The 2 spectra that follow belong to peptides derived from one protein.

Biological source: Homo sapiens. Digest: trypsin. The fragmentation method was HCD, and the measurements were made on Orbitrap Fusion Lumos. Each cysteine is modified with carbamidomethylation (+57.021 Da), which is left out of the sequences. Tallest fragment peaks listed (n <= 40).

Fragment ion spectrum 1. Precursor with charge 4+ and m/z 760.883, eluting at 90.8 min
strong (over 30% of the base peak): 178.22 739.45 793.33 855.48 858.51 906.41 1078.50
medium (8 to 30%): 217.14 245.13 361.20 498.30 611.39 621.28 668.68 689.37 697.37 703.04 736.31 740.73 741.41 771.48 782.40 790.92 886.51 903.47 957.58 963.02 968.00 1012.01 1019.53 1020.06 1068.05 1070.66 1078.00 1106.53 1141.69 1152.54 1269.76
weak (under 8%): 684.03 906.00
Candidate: RLVEIQFPAEHGWK(gg)ESLLGDMEWR
Confidence in the match: 99%
Not ruled out: n/a
Fragment matches: 361.20 is y2+, 621.28 is y4+, 736.31 is y5+, 793.33 is y6+, 906.41 is y7+, 1106.53 is y9+, 1078.00 is y17++, 498.30 is b4+, 611.39 is b5+, 739.45 is b6+, 886.51 is b7+, 689.37 is b12++, 782.40 is b13++, 903.47 is b14++, 968.00 is b15++, 1068.05 is b17++, 858.51 is a7+, 1078.50 is y17++ isotope

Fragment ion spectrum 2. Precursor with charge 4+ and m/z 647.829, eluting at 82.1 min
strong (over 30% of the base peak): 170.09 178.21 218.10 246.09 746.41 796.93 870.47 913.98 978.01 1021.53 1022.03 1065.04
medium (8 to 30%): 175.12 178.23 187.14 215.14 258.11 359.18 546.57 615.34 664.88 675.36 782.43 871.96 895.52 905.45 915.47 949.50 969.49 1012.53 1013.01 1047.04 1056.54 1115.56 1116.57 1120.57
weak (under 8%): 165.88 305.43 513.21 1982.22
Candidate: NMLTSSGASFTYVK(gg)EIEVWRR
Confidence in the match: 99%
Not ruled out: n/a
Fragment matches: 175.12 is y1+, 615.34 is y8++, 664.88 is y9++, 746.41 is y10++, 796.93 is y11++, 870.47 is y12++, 913.98 is y13++, 949.50 is y14++, 978.01 is y15++, 1021.53 is y16++, 1065.04 is y17++, 246.09 is b2+, 359.18 is b3+, 969.49 is y15-NH3++, 1012.53 is y16-H2O++, 1013.01 is y16-NH3++, 1056.54 is y17-NH3++, 218.10 is a2+, 187.14 is internal-LT-CO, 215.14 is internal-LT, 1022.03 is y16++ isotope

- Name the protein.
  E3 ubiquitin-protein ligase RNF213 (RNF213, Q63HN8).